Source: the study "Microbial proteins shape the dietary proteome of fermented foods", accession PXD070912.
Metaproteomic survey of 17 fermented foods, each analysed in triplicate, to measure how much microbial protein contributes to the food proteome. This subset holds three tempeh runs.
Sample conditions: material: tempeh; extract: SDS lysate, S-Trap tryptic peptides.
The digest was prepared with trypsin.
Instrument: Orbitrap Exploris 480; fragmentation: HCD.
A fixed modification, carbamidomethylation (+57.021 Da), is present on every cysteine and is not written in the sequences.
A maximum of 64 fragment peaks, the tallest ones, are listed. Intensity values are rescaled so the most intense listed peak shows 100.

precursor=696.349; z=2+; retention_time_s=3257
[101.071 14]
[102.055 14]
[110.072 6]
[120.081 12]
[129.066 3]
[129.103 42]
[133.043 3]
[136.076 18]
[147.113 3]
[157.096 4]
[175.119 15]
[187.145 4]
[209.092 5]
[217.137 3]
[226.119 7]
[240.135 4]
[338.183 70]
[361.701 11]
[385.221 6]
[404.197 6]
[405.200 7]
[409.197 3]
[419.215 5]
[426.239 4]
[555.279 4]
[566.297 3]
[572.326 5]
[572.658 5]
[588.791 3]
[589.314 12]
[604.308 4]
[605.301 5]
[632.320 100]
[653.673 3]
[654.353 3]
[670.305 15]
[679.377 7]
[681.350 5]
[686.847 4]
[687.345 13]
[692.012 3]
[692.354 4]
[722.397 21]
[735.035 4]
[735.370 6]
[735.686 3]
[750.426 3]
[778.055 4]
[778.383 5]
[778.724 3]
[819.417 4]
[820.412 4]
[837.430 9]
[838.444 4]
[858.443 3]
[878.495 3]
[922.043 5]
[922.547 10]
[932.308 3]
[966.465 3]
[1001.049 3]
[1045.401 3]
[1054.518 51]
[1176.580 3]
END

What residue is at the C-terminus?
Arginine [R].

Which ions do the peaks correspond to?
immonium Q (101.071) | immonium Y (136.076) | a2+ (157.096) | y1+ (175.119) | y2+ (338.183) | y5++ (361.701) | int. N[Deamidated]LR (385.221) | y6++ (419.215) | b4+ (426.239) | b5+ (555.279) | y9++ (604.308) | b6+ (670.305) | precursor-H2O++ (687.345) | y5+ (722.397) | y6-H2O+ (819.417) | y6+ (837.430) | y7+ (966.465) | b9+ (1054.518)

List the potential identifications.
SPQLQ[Deamidated]N[Deamidated]LRDYR
Confidence: confident, 98%

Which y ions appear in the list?
y1, y2, y5, y6, y7 and y9.